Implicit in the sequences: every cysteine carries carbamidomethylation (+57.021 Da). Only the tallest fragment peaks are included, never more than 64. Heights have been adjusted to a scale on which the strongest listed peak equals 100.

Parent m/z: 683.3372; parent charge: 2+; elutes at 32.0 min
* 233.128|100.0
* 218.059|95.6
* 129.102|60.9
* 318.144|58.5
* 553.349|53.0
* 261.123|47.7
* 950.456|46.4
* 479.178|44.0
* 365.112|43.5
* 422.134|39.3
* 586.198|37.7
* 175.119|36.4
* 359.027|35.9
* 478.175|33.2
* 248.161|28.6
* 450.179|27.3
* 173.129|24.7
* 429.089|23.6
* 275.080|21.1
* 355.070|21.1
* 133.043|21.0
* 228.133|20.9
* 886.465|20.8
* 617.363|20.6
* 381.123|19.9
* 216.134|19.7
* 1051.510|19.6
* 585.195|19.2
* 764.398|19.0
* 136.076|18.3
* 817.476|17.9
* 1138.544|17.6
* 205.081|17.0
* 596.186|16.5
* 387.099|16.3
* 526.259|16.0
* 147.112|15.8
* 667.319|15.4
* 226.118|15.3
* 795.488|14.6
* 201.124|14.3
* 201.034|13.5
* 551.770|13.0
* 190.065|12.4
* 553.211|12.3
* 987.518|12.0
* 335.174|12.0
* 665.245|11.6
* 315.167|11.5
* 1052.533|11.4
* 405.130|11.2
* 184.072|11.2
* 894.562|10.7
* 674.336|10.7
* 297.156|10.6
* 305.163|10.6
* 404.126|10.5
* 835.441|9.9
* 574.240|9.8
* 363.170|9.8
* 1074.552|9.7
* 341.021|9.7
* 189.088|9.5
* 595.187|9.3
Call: GGLSTN(+0.98)AM(+15.99)ANAITK
Estimated probability: 99%
Next best: nothing close
Modified residues: deamidation on N6 and oxidation on M8; Chemical formula: C55H96N16O22S; Species: Dicentrarchus labrax; Precursor neutral mass: 1364.660 Da
Peaks accounted for: y(1)-18 129.102 | y(1) 147.112 | b(3) 228.133 | y(2) 248.161 | b(4)-18 297.156 | b(4) 315.167 | y(10)^2+ 526.259 | y(6) 617.363 | prec-18^2+ 674.336 | y(7) 764.398 | y(8) 835.441 | y(9)-64 886.465 | y(9) 950.456 | y(10)-64 987.518 | y(10) 1051.510 | y(11) 1138.544

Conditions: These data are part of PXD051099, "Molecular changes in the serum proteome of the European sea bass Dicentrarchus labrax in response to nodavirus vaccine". The sample was sourced from Dicentrarchus labrax. Peptides were produced with trypsin as the protease. The measurements were made on Orbitrap Exploris 480.